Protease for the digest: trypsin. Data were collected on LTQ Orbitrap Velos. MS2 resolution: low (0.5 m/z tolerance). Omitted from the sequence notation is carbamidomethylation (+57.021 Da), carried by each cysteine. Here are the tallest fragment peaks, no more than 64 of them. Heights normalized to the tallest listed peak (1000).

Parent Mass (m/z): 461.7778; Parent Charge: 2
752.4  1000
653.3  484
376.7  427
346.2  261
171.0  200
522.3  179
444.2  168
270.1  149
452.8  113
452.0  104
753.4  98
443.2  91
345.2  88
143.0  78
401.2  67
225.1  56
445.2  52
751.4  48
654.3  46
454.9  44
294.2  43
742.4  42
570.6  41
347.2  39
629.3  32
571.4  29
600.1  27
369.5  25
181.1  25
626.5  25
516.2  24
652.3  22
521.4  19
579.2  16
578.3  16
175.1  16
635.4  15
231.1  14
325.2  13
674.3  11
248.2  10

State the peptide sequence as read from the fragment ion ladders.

Precursor record: m/z 461.7778 | charge 2+ | neutral mass 921.541 Da.

With water plus a proton (19.018) as the starting point, the y ladder from the C-terminus reads:
y ion 181.1: +162.1 = a gap of unknown composition
y ion 294.2: +113.1 = L/I
y ion 522.3: +228.1 = possibly D + L/I, or E + V, or M + P, or N + N (order not shown)
y ion 653.3: +131.0 = M
y ion 752.4: +99.1 = V
Last y ion to whole peptide (MH+): 170.1 = possibly A + V, or G + L/I (order not shown)

The b series goes from the N-terminus, and its starting value is a proton (1.007):
b2 171.0: +170.0 = possibly A + V, or G + L/I (order not shown)
b3 270.1: +99.1 = V
b4 401.2: +131.1 = M
b5 516.2: +115.0 = D
b6 629.3: +113.1 = L/I
b7 742.4: +113.1 = L/I
Step from the final b ion to the whole peptide (MH+ - H2O): 162.1 = a gap of unknown composition

Result: (170.0 Da)VMDLL(162.1 Da), incomplete where a mass is shown. L is written for L/I.

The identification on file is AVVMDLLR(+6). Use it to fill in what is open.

Gap 170.0 -> AV (170.106)
Gap 162.1 -> R(+6) (162.121)
The peptide's calculated mass is 921.541 Da.

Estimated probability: 99%
Peak annotations: 181.1 [y1]; 294.2 [y2]; 522.3 [y4]; 653.3 [y5]; 752.4 [y6]; 376.7 [y6++]; 171.0 [b2]; 270.1 [b3]; 401.2 [b4]; 516.2 [b5]; 629.3 [b6]; 742.4 [b7]; 143.0 [a2]; 452.8 [precursor-H2O++]; 654.3 [y5 isotope]; 753.4 [y6 isotope]